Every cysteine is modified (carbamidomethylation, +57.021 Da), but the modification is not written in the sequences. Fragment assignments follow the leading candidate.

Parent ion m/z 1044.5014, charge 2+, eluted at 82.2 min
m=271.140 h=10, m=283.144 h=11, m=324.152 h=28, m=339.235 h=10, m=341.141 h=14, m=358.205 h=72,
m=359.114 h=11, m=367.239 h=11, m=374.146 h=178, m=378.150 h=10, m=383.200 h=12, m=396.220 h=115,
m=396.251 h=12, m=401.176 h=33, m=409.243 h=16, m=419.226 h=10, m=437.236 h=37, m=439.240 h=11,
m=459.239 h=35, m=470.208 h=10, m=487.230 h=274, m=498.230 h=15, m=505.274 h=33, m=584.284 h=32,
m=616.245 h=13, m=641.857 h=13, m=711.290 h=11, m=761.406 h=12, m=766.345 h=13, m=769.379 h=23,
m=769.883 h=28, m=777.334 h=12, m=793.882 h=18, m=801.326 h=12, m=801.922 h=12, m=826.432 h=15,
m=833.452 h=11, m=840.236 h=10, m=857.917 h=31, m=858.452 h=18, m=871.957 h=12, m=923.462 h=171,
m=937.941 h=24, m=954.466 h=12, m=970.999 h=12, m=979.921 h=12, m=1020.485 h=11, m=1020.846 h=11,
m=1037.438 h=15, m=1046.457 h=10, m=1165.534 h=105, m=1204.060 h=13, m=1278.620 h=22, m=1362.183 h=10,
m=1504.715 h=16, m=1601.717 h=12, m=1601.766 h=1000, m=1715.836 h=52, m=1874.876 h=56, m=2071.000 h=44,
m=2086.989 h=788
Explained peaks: 324.152 is internal PPE, 358.205 is y3, 374.146 is b3, 437.236 is internal LPPE, 459.239 is a4, 470.208 is b4-NH3, 487.230 is b4, 505.274 is y4, 584.284 is b5, 857.917 is y15++, 923.462 is b8, 937.941 is y16++, 1165.534 is y10, 1278.620 is y11, 1504.715 is y13, 1601.766 is y14, 1874.876 is y16
Peptide: NVCLPPEIPDGMM(ox)LFPNK (uncertain, 55%) or NVCLPPEIPDGM(ox)MLFPNK (outside chance, 35%)
The site of the modification is ambiguous.
Measured neutral mass: 2086.988 Da

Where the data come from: Digestion enzyme: trypsin. Note that the instrument was timsTOF Pro.